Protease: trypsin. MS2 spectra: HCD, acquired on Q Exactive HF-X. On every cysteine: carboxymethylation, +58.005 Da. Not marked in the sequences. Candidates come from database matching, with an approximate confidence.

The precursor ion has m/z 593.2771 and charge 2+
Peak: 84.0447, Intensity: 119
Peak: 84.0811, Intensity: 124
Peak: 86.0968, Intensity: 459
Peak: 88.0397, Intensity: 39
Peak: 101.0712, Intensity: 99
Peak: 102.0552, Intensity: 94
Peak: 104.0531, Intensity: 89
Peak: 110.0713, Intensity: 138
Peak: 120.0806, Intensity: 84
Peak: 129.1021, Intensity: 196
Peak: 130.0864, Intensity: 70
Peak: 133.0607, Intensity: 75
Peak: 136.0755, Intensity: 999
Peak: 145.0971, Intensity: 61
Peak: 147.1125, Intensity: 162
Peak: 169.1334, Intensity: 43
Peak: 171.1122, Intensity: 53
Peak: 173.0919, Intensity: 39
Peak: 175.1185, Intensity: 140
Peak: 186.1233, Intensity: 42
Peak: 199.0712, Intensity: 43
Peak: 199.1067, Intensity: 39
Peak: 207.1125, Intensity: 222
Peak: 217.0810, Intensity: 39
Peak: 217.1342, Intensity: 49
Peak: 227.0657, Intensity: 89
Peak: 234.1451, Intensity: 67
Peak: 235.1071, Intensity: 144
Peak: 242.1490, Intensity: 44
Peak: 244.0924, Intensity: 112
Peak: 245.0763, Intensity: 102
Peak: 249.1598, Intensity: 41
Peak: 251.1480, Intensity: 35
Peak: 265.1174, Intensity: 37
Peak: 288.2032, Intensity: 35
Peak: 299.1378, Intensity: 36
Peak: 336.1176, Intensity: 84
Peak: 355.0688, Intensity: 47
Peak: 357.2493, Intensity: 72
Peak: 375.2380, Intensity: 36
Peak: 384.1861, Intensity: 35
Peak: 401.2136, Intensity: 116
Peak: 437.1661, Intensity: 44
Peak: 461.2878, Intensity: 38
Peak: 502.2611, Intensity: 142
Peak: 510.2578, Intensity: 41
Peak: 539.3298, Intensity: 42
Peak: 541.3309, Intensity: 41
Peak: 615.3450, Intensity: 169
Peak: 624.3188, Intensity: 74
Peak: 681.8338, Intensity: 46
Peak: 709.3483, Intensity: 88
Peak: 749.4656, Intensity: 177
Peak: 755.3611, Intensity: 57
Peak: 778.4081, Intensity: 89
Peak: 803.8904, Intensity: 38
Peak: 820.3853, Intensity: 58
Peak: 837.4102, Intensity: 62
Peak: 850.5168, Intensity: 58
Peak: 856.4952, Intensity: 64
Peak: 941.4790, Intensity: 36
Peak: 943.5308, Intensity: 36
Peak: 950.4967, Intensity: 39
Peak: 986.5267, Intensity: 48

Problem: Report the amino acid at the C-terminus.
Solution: Arginine, i.e. R.

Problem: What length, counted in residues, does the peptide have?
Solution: Number of residues: 9.

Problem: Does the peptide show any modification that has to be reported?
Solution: No modifications to list.

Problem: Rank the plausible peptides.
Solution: EDYYLTPER (99%)

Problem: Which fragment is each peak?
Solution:
84.0447 → E-H2O immonium
86.0968 → L/I immonium
88.0397 → D immonium
102.0552 → a1
136.0755 → Y immonium
171.1122 → internal TP-CO
175.1185 → y1
199.1067 → internal TP
217.0810 → a2
227.0657 → b2-H2O
245.0763 → b2
384.1861 → y3-NH3
401.2136 → y3
502.2611 → y4
615.3450 → y5
778.4081 → y6
941.4790 → y7

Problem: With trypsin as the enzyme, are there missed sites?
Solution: Missed cleavages: none.